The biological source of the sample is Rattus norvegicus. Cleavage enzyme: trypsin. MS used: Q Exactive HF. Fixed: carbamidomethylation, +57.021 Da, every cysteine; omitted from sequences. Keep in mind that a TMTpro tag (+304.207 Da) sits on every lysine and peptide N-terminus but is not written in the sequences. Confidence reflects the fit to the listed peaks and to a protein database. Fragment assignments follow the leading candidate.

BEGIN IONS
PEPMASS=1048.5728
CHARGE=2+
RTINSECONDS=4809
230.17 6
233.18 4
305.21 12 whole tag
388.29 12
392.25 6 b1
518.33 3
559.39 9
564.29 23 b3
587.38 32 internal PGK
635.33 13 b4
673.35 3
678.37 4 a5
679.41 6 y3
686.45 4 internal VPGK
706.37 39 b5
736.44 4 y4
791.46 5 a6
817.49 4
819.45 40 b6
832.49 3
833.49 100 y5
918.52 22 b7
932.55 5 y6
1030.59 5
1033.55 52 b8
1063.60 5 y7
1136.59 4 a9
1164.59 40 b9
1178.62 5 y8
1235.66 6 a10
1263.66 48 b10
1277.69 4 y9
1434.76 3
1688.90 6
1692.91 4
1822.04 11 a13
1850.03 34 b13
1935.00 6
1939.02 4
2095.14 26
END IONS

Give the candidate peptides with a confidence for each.
SGDAAIVDMVPGKPM
Assignment confidence: confident, 99%

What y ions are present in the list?
y3, y4, y5, y6, y7, y8 and y9.

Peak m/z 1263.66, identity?
You are looking at b10 at m/z 1263.66, which corresponds to the first 10 residues (SGDAAIVDMV), charge 1+.

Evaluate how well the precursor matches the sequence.
The calculated m/z is 1048.5724, so the error is +0.4 ppm.